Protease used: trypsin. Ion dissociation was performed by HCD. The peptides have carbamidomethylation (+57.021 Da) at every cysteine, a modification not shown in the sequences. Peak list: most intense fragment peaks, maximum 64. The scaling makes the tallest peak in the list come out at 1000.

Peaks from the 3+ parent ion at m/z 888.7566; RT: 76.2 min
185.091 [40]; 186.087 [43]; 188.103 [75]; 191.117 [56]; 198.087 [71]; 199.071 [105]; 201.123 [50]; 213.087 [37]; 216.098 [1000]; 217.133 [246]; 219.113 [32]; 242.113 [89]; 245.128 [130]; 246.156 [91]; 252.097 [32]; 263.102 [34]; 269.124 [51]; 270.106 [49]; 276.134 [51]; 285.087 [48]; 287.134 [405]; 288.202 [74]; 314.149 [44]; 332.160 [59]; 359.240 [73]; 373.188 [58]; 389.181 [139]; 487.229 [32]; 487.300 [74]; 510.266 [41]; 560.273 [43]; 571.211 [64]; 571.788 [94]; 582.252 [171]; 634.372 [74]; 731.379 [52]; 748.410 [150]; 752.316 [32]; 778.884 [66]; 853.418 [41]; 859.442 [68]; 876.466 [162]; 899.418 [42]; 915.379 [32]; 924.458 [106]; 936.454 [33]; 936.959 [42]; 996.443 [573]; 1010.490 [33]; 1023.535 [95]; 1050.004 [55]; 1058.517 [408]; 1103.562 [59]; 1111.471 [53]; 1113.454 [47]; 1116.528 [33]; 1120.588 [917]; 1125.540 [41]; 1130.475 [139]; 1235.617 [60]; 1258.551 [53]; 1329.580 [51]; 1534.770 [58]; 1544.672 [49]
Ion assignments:
246.16	y2
359.24	y3
487.30	y4
634.37	y5
748.41	y6
876.47	y7
1023.54	y8
1120.59	y9
1235.62	y10
1534.77	y12
936.45	y15++
1058.52	y17++
216.10	b2
287.13	b3
1130.48	b10
1544.67	b13
731.38	y6-NH3
859.44	y7-NH3
1103.56	y9-NH3
1050.00	y17-NH3++
198.09	b2-H2O
199.07	b2-NH3
269.12	b3-H2O
270.11	b3-NH3
1113.45	b10-NH3
188.10	a2
185.09	internal-DP-CO
186.09	internal-NA
191.12	internal-AF-CO
201.12	internal-SL
213.09	internal-DP
217.13	internal-PF-CO
219.11	internal-AF
245.13	internal-PF
263.10	internal-FD
276.13	internal-FQ
314.15	internal-PFS-H2O
332.16	internal-PFS
373.19	internal-PFQ
487.23	internal-PFQN
582.25	internal-PFSLD[+21.9819]
936.96	y15++ 13C
Top candidate: TNAFDPFSLDLWDPFQNFQLAR plus a sodium ion in place of a proton (+21.982 Da), site not determined, probability 90%
Measured neutral mass: 2663.248 Da